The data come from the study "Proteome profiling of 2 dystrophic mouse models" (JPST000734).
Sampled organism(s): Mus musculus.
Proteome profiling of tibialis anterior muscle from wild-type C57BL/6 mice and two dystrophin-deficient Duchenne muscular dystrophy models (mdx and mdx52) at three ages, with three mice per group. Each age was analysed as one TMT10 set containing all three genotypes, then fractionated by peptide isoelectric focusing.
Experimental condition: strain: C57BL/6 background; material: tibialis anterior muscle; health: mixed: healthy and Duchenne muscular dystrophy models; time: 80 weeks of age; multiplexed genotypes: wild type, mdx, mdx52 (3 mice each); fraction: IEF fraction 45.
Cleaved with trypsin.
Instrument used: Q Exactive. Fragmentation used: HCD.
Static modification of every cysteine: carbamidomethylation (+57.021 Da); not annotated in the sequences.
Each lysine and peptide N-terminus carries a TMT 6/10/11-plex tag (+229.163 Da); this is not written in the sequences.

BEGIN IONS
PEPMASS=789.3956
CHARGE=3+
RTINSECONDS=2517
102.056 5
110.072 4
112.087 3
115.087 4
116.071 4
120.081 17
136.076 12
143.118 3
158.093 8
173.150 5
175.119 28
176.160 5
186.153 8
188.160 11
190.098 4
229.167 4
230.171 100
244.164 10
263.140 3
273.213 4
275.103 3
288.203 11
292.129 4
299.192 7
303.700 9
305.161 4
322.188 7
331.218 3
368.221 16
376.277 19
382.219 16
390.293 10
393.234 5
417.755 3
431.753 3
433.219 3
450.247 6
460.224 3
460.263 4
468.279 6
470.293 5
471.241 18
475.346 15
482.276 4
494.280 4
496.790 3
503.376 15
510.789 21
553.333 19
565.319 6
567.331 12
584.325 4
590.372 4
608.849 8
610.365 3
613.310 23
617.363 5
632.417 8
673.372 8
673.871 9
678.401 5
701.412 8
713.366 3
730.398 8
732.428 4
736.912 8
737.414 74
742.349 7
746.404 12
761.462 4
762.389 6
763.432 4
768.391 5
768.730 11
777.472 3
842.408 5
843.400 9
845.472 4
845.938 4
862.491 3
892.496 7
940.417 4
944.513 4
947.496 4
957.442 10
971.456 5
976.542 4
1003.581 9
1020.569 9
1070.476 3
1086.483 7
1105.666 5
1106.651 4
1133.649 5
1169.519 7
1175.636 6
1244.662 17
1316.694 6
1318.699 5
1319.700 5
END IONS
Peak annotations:
  102.056 imm E
  112.087 imm R-NH3
  120.081 imm F
  136.076 imm Y
  158.093 y1-NH3
  175.119 y1
  230.171 whole tag
  244.164 b2²⁺
  305.161 y2-NH3
  322.188 y2
  331.218 b1
  382.219 b4²⁺
  431.753 b5²⁺
  433.219 y3-NH3
  450.247 y3
  470.293 b2-NH3
  482.276 b6²⁺
  510.789 b7²⁺
  567.331 b8²⁺
  613.310 y4
  617.363 b3-NH3
  742.349 y5
  746.404 b4-NH3
  762.389 b11²⁺
  763.432 b4
  843.400 y6
  845.472 b5-NH3
  862.491 b5
  957.442 y7
  1020.569 b7
  1086.483 y8
  1133.649 b8
  1169.519 y9-CH4SO
Peptide call: TRFEVTGLM(ox)ENTEYQFR [0.99]
Chemical formula: C101[13C]4H161N26[15N]O33S; Calculated monoisotopic mass: 2365.1575 Da; Precursor error: +3.1 ppm; Explained intensity: 42%; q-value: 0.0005; From protein: Titin (Ttn, A2ASS6); Position in protein: 21436-21452; Neutral mass: 2365.165 Da; Residues whose order the peaks leave open: F3-E4